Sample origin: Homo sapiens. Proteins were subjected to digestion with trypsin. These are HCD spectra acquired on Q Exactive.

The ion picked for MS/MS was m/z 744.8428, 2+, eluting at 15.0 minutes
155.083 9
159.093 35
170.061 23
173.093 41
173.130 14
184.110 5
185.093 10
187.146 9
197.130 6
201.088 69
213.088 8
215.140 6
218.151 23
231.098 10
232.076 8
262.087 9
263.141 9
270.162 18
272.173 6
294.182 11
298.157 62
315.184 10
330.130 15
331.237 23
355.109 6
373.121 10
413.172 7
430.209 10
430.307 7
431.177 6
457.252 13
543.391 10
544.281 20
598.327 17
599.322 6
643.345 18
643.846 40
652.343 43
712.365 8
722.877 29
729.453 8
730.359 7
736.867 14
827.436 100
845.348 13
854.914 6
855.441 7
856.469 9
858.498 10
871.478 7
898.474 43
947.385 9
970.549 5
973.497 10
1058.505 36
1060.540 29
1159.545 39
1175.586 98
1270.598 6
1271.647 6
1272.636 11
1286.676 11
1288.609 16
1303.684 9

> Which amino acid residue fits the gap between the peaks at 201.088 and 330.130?
The gap amounts to 129.042; the matching residue is glutamate (E) at residue mass 129.043.

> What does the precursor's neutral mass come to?
Take the m/z, subtract 1.00728, multiply what remains by 2, and you get 1487.671 Da.

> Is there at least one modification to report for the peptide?
Yes. The peptide carries the following: carbamidomethylation on C5.

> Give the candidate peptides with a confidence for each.
AEETC[+57.0215]APSVSYFK 99%

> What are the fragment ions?
173.09 is a2 | 201.09 is b2 | 294.18 is y2 | 330.13 is b3 | 413.17 is b4-H2O | 431.18 is b4 | 457.25 is y3 | 544.28 is y4 | 643.35 is y5 | 712.37 is y6-H2O | 827.44 is y7 | 898.47 is y8 | 1058.51 is y9 | 1159.55 is y10 | 1270.60 is y11-H2O | 1288.61 is y11